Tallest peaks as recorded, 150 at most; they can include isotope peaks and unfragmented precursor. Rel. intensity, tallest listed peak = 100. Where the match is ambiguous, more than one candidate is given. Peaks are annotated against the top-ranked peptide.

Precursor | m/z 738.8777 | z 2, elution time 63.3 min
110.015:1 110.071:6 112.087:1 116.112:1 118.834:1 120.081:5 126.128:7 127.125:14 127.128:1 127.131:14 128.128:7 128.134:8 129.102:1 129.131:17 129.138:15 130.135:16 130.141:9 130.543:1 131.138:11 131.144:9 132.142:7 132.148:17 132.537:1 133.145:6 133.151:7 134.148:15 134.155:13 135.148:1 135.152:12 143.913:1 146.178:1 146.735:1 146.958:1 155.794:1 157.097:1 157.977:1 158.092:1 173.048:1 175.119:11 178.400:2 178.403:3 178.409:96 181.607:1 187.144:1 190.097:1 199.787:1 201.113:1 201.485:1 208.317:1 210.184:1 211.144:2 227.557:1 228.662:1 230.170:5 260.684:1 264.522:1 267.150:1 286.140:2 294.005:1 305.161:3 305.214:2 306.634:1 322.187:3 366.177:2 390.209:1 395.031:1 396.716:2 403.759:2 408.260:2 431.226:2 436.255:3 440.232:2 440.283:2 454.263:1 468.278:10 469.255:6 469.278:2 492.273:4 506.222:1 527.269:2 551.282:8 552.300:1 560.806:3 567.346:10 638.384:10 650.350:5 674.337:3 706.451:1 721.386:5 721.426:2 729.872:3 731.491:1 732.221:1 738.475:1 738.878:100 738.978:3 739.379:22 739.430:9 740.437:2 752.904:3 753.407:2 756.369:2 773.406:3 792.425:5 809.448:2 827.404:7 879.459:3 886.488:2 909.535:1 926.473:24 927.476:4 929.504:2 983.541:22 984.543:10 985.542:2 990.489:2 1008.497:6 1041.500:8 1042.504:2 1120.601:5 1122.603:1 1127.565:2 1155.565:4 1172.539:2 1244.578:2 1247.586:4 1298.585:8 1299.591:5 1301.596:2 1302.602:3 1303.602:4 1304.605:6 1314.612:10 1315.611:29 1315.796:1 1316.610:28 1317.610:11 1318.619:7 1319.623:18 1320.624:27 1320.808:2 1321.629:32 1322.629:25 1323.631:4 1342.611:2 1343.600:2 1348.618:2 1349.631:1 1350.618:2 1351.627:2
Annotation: 175.12: y1 +R; 322.19: y2 +F; 469.26: y3 +F; 756.37: y6 +ASE; 827.40: y7 +A; 926.47: y8 +V; 1041.50: y9 +D; 436.26: b1 +(+304.21)-M; 551.28: b2 +D; 650.35: b3 +V; 721.39: b4 +A; 792.43: b5 +A; 879.46: b6 +S; 1008.50: b7 +E; 1155.57: b8 +F; 158.09: y1-NH3; 305.16: y2-NH3; 990.49: b7-H2O; 408.26: a1; 1127.57: a8; 729.87: p-H2O^2; 738.88: p^2; 286.14: internal-DVA; 112.09: Imm-R-NH3; 120.08: Imm-F; 305.21: cleaved tag; 126.13: reporter; 127.13: reporter; 127.13: reporter; 127.13: reporter; 128.13: reporter; 128.13: reporter; 129.13: reporter; 129.14: reporter; 130.14: reporter; 130.14: reporter; 131.14: reporter; 131.14: reporter; 132.14: reporter; 132.15: reporter; 133.15: reporter; 133.15: reporter; 134.15: reporter; 134.16: reporter; 135.15: reporter; 135.15: reporter; 739.38: p^2+i; 927.48: y8+i; 1042.50: y9+i
Candidates, best first: {"(+304.21)-MDVAASEFFR": "99%"}
Calculated mass: 1475.7403 Da
Precursor error: +0.3 ppm
Explained intensity: 47%
From protein: Alpha-enolase (ENO1, P06733)
Precursor neutral mass: 1475.741 Da
Specificity: one end was not made by the enzyme

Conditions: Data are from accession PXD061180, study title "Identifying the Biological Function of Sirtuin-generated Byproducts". This one is from Homo sapiens. Conditions of this sample: strain: HCT116; material: cell lysate; extract: soluble fraction after 48-58 °C heat gradient; multiplexed treatments: water control, O-acetyl-ADP-ribose, ADP-ribose, nicotinamide, NAD, AMP (1 mM each). The protease here was trypsin. These are HCD spectra acquired on Orbitrap Fusion Lumos.